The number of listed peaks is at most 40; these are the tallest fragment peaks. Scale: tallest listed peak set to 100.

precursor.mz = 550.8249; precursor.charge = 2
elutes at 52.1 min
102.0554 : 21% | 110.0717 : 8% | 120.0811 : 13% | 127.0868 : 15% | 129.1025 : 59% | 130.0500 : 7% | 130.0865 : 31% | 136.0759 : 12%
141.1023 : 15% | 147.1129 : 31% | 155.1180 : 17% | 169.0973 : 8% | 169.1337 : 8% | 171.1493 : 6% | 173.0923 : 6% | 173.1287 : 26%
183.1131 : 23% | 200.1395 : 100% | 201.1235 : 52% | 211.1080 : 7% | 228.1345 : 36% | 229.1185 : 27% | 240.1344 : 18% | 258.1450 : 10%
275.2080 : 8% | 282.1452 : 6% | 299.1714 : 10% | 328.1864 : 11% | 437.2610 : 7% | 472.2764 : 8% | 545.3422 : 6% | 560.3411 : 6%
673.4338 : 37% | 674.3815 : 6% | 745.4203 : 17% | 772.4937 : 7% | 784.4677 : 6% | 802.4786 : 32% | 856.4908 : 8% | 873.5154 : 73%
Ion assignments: y1 (147.1129); y6 (673.4338); y7 (802.4786); y8 (873.5154); y8^2 (437.2610); b2 (228.1345); b3 (299.1714); y1-H2O (129.1025); y1-NH3 (130.0865); y7-H2O (784.4677); y8-NH3 (856.4908); b2-NH3 (211.1080); b3-NH3 (282.1452); a2 (200.1395); SL-CO internal (173.1287); SL-H2O internal (183.1131); SL internal (201.1235); Imm-E (102.0554)
Suggested sequence: NLAEGLRSLK
ID confidence: fairly high, 90%
Modifications: none
Elemental formula: C47H85N15O15
Mass error: +0.3 ppm
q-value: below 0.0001
Protein's organism: Mus musculus
Measured neutral mass: 1099.635 Da
Order not shown by the fragments: N1-L2, G5-L9

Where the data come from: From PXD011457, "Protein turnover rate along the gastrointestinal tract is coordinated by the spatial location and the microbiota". This one is from Mus musculus. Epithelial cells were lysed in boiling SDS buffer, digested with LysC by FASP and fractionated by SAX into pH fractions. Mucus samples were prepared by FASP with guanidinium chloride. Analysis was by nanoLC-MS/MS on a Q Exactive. The data were collected using HCD fragmentation.